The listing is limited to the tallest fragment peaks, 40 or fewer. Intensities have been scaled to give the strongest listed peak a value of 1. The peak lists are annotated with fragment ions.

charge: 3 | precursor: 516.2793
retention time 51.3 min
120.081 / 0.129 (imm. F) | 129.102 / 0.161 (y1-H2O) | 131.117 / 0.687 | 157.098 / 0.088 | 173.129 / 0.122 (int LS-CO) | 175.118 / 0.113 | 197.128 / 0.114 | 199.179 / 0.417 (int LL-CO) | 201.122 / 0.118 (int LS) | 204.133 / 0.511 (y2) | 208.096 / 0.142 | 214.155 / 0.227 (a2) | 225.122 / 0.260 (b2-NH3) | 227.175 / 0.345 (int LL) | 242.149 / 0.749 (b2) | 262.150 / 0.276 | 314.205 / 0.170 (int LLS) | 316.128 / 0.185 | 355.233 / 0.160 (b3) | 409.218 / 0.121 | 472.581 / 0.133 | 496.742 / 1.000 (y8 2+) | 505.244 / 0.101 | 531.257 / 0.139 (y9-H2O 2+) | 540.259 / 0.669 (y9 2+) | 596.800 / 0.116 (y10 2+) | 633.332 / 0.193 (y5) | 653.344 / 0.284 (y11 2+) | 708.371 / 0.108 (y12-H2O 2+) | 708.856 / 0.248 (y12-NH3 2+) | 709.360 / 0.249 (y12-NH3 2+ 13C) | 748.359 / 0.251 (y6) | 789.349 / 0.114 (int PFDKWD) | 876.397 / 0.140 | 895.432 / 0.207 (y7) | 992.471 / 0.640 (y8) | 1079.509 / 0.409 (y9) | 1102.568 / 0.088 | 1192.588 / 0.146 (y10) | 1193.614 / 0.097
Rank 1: LQLLSPFDKWDGK, 99%
PTMs: none | Calculated monoisotopic mass: 1545.8191 Da | Precursor mass error: -2.0 ppm | Intensity explained: 78% | Protein match: Probable aconitate hydratase, mitochondrial (aco-2, P34455) | Location: 559-571 | Organism: Caenorhabditis elegans

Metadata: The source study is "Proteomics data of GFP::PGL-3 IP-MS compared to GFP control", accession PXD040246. This one is from Caenorhabditis elegans. The sample: material: embryos; treatment: heat stress (26 °C); extract: GFP-Trap immunoprecipitation. Proteins were cut into peptides with trypsin. Run on Orbitrap Exploris 480, fragmented with HCD.